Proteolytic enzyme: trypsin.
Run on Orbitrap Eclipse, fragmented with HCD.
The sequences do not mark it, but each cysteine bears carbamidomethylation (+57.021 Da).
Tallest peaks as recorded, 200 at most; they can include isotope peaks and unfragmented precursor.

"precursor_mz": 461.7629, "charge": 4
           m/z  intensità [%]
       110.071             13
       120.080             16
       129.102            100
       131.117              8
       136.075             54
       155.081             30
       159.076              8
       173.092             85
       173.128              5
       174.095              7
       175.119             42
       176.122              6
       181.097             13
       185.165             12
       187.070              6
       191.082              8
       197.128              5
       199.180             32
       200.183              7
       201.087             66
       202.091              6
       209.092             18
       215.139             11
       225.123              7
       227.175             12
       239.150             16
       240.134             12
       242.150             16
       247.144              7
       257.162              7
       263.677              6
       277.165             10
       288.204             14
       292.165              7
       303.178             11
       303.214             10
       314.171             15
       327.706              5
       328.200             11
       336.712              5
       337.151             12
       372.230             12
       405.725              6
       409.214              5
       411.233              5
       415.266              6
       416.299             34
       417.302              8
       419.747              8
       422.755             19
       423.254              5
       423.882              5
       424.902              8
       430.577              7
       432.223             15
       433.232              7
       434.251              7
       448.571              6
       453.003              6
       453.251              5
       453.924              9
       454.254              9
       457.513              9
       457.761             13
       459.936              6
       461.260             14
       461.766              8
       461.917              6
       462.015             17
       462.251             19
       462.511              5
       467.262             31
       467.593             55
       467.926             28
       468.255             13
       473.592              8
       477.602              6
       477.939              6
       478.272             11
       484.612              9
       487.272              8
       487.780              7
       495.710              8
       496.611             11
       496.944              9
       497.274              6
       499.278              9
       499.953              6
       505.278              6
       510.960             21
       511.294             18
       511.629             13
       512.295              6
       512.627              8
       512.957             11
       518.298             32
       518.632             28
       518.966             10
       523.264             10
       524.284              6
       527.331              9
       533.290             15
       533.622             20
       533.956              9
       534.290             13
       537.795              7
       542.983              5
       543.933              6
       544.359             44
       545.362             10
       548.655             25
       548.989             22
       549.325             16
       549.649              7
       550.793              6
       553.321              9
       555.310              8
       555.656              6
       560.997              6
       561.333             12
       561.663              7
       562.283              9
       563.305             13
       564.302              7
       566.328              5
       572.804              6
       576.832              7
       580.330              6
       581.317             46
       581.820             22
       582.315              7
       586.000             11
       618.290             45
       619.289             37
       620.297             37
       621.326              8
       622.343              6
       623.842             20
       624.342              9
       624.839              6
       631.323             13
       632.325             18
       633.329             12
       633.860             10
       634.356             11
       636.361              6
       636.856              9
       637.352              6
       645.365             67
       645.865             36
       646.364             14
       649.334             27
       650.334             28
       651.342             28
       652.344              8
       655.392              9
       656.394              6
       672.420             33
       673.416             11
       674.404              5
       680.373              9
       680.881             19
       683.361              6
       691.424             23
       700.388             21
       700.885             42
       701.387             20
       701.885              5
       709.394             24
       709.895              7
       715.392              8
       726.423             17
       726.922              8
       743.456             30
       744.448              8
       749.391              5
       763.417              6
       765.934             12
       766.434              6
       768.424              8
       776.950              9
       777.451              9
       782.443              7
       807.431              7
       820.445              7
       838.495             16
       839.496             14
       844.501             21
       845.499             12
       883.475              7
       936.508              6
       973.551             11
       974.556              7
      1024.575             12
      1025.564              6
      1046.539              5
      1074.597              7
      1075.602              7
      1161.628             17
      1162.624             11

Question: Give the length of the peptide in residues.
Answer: 16 residues in total.

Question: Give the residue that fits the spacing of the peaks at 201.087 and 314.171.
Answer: That is a gap of 113.084, so it matches leucine or isoleucine (L/I) (residue mass 113.084).

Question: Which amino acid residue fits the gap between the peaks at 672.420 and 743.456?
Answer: Difference 71.036, in line with alanine (A) (residue mass 71.037).

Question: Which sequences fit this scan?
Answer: AELLQKSTETAQQLKR
Chance of being right: 99%

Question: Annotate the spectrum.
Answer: 175.119 -> y_1, 303.214 -> y_2, 416.299 -> y_3, 544.359 -> y_4, 672.420 -> y_5, 336.712 -> y_5++, 743.456 -> y_6, 372.230 -> y_6++, 844.501 -> y_7, 422.755 -> y_7++, 973.551 -> y_8, 487.272 -> y_8++, 1074.597 -> y_9, 537.795 -> y_9++, 1161.628 -> y_10, 581.317 -> y_10++, 645.365 -> y_11++, 430.577 -> y_11+++, 709.394 -> y_12++, 765.934 -> y_13++, 510.960 -> y_13+++, 548.655 -> y_14+++, 201.087 -> b_2, 314.171 -> b_3, 555.310 -> b_5, 527.331 -> y_4-NH3, 655.392 -> y_5-NH3, 328.200 -> y_5-NH3++, 726.423 -> y_6-NH3, 478.272 -> y_8-H2O++, 572.804 -> y_10-NH3++, 636.361 -> y_11-H2O++, 636.856 -> y_11-NH3++, 700.388 -> y_12-H2O++, 700.885 -> y_12-NH3++, 173.092 -> a_2, 457.513 -> precursor-NH3++++, 461.766 -> precursor++++, 199.180 -> int(LL-CO), 227.175 -> int(LL), 242.150 -> int(LQ), 257.162 -> int(QK), 174.095 -> a_2 isotope, 176.122 -> y_1 isotope, 200.183 -> int(LL-CO) isotope, 202.091 -> b_2 isotope, 417.302 -> y_3 isotope, 423.254 -> y_7++ isotope, 457.761 -> precursor-NH3++++ isotope, 462.015 -> precursor++++ isotope, 511.294 -> y_13+++ isotope, 511.629 -> y_13+++ 2nd isotope, 545.362 -> y_4 isotope, 548.989 -> y_14+++ isotope, 549.325 -> y_14+++ 2nd isotope, 581.820 -> y_10++ isotope, 645.865 -> y_11++ isotope, 646.364 -> y_11++ 2nd isotope, 656.394 -> y_5-NH3 isotope, 701.387 -> y_12-NH3++ isotope, 701.885 -> y_12-NH3++ 2nd isotope, 709.895 -> y_12++ isotope, 766.434 -> y_13++ isotope, 845.499 -> y_7 isotope, 974.556 -> y_8 isotope, 1075.602 -> y_9 isotope, 1162.624 -> y_10 isotope

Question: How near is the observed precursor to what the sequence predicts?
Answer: Theory gives m/z 461.7614; the error is then +3.3 ppm.